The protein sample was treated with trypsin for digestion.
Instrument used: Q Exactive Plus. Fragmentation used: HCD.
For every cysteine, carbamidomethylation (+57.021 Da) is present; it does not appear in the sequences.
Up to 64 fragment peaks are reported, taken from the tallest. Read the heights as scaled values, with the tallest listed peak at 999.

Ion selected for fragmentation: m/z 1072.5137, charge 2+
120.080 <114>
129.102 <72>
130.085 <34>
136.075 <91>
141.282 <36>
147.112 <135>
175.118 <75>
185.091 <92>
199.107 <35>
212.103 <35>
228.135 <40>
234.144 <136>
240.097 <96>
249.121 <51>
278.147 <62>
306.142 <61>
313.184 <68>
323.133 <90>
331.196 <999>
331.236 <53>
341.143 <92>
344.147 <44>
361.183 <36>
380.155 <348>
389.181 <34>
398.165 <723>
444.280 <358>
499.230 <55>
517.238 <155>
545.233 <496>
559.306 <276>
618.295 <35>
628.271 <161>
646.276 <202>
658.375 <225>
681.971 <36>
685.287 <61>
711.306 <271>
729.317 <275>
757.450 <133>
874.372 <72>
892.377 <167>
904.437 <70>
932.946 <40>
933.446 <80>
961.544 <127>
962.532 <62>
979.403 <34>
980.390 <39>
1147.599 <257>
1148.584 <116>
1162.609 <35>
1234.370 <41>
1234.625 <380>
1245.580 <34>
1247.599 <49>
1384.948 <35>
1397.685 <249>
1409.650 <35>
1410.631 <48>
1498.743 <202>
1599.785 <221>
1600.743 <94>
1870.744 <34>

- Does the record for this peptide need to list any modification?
  Yes. Modification entry: cyclisation to pyroglutamate on the N-terminus.

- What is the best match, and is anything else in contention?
    (pyro)-QQTGFTTYSGEGFVVDLPSK	near certain, 99%

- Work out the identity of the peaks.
  imm F 120.080 | y1-H2O 129.102 | y1-NH3 130.085 | imm Y 136.075 | y1 147.112 | int(PS) 185.091 | a2 212.103 | y2 234.144 | b2 240.097 | int(FT) 249.121 | int(TGF) 306.142 | y3-H2O 313.184 | b3-H2O 323.133 | y3 331.196 | b3 341.143 | b4-H2O 380.155 | b4 398.165 | y4 444.280 | a5 517.238 | b5 545.233 | y5 559.306 | b6-H2O 628.271 | b6 646.276 | y6 658.375 | b7-H2O 729.317 | b8-H2O 892.377 | b9-H2O 979.403 | b9-NH3 980.390 | y11 1147.599 | y12 1234.625 | y13 1397.685 | y14 1498.743 | y15 1599.785

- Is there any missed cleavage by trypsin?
  No, none.

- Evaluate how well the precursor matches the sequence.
  The calculated m/z is 1072.5128, so the error is +0.9 ppm.

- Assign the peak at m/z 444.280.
  m/z 444.280: y4, the last 4 residues (LPSK), charge 1+.